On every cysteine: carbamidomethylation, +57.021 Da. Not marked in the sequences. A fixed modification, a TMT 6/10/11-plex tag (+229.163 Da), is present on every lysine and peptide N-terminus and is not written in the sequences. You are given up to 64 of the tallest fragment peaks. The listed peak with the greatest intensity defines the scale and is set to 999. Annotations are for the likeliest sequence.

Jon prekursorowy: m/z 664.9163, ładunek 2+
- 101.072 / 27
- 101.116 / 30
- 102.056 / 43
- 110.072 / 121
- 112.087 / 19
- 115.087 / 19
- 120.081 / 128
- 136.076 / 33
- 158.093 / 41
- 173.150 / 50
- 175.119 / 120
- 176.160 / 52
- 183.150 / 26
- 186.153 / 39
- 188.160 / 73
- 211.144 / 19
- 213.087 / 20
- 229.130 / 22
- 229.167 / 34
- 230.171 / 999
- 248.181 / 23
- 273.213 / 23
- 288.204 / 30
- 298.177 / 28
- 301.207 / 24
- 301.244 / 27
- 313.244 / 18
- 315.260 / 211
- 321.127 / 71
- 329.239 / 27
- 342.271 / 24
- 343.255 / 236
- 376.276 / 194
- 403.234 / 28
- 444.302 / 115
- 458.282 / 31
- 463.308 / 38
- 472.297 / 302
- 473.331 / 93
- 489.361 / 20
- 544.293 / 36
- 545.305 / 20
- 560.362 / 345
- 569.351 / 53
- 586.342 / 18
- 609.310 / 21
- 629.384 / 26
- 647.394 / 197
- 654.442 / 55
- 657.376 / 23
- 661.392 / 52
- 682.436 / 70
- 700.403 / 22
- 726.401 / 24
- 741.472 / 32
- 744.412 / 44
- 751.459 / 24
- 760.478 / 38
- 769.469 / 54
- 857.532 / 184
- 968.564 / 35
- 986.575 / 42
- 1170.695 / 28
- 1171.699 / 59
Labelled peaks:
- y1 +K, 376.28
- y2 +S, 463.31
- y3 +P, 560.36
- y4 +S, 647.39
- y5 +L, 760.48
- y6 +P, 857.53
- y7 +E, 986.58
- b1 +I, 343.26
- b2 +E, 472.30
- b3 +P, 569.35
- b4 +L, 682.44
- b5 +S, 769.47
- y4-H2O, 629.38
- y7-H2O, 968.56
- b5-H2O, 751.46
- a1, 315.26
- a2, 444.30
- a4, 654.44
- a5, 741.47
- PL-CO internal, 183.15
- PL internal, 211.14
- PLS internal, 298.18
- immonium E, 102.06
- intact tag, 230.17
Potential peptides:
1. IEPLSPSK (0.99)
Modifications: only the fixed ones | Molecular formula: C55[13C]8H107N11[15N]2O17 | Explained intensity: 68% | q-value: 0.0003 | Source protein: FXYD domain-containing ion transport regulator 5 (Fxyd5, P97808) | Species: Mus musculus | Measured neutral mass: 1327.818 Da | Stretches of unproven order: none

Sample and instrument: Source species: Mus musculus. Sample conditions: material: skeletal muscle. The protease here was trypsin. Which instrument? Q Exactive HF.